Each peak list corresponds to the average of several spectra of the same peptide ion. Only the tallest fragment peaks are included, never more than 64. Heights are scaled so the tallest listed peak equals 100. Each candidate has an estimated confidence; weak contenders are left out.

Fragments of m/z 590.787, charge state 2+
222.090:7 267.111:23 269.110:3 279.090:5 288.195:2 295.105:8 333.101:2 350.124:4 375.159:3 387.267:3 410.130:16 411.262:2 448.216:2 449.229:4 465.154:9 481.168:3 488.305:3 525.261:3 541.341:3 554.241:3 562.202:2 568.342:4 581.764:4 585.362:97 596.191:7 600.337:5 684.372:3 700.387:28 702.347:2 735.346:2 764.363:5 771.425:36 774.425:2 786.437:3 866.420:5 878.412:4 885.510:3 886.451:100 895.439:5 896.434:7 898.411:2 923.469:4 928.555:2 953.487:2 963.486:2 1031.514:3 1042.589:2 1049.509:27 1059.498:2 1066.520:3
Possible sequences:
#1 MYDADPTVLR	0.99
Chemical formula: C51H81N13O17S
Monoisotopic mass: 1179.5594 Da
Matched intensity: 80%
Bonds covered: 8 of 9
Stretches of unproven order: L9-R10
Marked peaks: 886.451 [y8+] | 585.362 [y5+] | 771.425 [y7+] | 700.387 [y6+] | 1049.509 [y9+] | 267.111 [a2+] | 410.130 [b3+] | 465.154 [int. YDAD] | 295.105 [b2+] | 596.191 [b5+] | 279.090 [int. YD] | 568.342 [y5-NH3+] | 581.764 [p-H2O++] | 350.124 [int. YDA] | 488.305 [y4+] | 481.168 [b4+] | 1031.514 [y9-H2O+] | 525.261 [y9++] | 387.267 [y3+] | 288.195 [y2+]

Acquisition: The sample was sourced from Zea mays. Fragmentation: CID.